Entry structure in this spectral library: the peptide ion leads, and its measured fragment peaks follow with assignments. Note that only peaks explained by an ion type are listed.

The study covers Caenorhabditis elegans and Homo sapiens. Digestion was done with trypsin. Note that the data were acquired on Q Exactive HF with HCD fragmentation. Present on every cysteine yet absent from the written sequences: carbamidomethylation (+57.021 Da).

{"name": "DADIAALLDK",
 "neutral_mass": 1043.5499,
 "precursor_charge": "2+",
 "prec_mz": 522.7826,
 "mass_to_charge": [84.081, 86.097, 88.040, 129.103, 130.087, 147.113, 159.076, 187.071, 256.167, 262.141, 302.098, 371.193, 375.226, 559.344, 630.385, 858.499],
 "h": [14, 100, 7, 19, 12, 20, 37, 24, 10, 12, 18, 9, 11, 5, 14, 4],
 "assignment": ["immonium K-NH3", "immonium L/I", "a1", "y1-H2O", "y1-NH3", "y1", "a2", "b2", "IAA internal", "y2", "b3", "ADIA internal", "y3", "y5", "y6", "y8"]}
Conf.: firm